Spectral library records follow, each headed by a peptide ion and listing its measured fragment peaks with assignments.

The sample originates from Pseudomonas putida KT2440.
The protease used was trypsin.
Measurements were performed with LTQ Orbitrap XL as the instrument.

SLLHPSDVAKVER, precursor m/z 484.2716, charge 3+
110.071=59% = H immonium | 129.102=27% | 166.061=8%
173.128=73% = a2 | 175.119=12% = y1 | 201.123=32% = b2
223.155=7% = LH-CO internal | 234.124=8% | 235.118=11% = HP internal
251.150=40% = LH internal | 351.219=12% = y6++ | 379.870=21% = y10+++
403.229=25% = y3 | 451.266=4% = b4 | 500.773=100% = y9++
531.325=20% = y4 | 560.295=19% = y10-H2O++ | 569.303=23% = y10++
602.357=18% = y5 | 626.840=3% | 750.380=8% = b7
903.488=8% = y8 | 1000.537=35% = y9
P(correct): 99%